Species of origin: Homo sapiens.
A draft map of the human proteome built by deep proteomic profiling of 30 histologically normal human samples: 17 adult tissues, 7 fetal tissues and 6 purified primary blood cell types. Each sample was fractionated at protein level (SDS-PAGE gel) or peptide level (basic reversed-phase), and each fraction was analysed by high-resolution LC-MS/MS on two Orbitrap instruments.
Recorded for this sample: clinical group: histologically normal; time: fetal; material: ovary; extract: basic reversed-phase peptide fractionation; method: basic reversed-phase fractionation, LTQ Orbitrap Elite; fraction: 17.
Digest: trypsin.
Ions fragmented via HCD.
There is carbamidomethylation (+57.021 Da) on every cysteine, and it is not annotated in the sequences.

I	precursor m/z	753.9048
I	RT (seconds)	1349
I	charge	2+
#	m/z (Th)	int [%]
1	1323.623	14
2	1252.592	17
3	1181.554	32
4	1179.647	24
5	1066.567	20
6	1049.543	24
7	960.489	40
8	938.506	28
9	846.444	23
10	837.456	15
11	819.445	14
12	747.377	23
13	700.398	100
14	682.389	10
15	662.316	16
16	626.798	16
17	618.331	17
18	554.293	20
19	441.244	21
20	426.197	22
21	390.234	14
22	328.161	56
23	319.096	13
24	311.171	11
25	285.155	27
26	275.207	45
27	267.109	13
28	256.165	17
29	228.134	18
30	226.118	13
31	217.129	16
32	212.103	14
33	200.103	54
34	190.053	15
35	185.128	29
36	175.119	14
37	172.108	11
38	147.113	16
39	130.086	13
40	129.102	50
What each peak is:
147.113	y1
275.207	y2
390.234	y3
700.398	y6
837.456	y7
938.506	y8
1066.567	y9
1179.647	y10
200.103	b2
328.161	b3
441.244	b4
129.102	y1-H2O
130.086	y1-NH3
682.389	y6-H2O
819.445	y7-H2O
1049.543	y9-NH3
172.108	a2
212.103	internal-PN
228.134	internal-VQ
311.171	internal-PNV
426.197	internal-PNVD
554.293	internal-PNVDK
Possible peptides:
  (+43.01)-GVQLQTHPNVDKK (prob. 99%)
Modified residues: carbamylation on the N-terminus
Monoisotopic mass: 1505.7950 Da
Share of listed intensity explained: 63%
Cleavages seen: 9 of 12
Source protein: Coatomer subunit delta (ARCN1, P48444)
Organism: Homo sapiens
Neutral mass: 1505.795 Da
Order not fixed by the main ion series: G1-V2, P8-V10
Looks chimeric with: LAAAGYDVEKNNSR [z=2] - y1 175.119, b2 185.128, b3 256.165, y5 618.331, b7 662.316, y6 747.377, y7 846.444, y10 1181.554, y11 1252.592, y12 1323.623